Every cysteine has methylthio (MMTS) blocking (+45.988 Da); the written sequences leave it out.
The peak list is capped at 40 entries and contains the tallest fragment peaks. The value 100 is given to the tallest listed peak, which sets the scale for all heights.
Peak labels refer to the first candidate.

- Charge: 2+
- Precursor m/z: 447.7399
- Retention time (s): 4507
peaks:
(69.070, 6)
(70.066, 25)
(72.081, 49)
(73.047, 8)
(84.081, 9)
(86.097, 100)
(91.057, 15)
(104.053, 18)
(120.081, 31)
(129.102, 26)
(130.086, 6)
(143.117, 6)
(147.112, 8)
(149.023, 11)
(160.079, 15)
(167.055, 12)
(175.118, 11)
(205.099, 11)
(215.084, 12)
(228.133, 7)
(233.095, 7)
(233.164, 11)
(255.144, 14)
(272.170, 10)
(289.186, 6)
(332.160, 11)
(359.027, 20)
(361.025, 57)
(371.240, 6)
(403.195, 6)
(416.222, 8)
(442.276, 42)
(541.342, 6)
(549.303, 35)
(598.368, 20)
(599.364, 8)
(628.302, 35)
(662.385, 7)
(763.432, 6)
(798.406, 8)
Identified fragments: 147.112 is y(1) +K | 289.186 is y(3) +AA | 549.303 is y(5) +PY | 662.385 is y(6) +I | 763.432 is y(7) +T | 233.095 is b(2) +MT | 129.102 is y(1)-H2O | 130.086 is y(1)-NH3 | 215.084 is b(2)-H2O | 205.099 is a(2) | 332.160 is internal PYA | 403.195 is internal PYAA | 70.066 is immonium P | 84.081 is immonium K-NH3 | 86.097 is immonium L/I | 104.053 is immonium M
Putative peptide: MTIPYAAK
Probability correct: 0.99
Alternatives: none
Elemental formula: C41H67N9O11S
Monoisotopic mass: 893.4681 Da
Share of listed intensity explained: 41%
Cleavages seen: 5 of 7
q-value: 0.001
Protein's organism: Saccharomyces cerevisiae

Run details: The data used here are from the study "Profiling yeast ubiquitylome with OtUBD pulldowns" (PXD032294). Taxon: Saccharomyces cerevisiae. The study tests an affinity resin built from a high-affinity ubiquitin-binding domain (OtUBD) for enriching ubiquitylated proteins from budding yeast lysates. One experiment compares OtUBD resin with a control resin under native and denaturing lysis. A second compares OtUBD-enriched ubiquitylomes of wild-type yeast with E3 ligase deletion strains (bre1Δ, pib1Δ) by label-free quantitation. Experimental condition: material: whole cell lysate, affinity pulldown eluate; medium: YPD; time: mid-exponential phase. Peptides were generated by digestion with trypsin. Spectra from Q Exactive.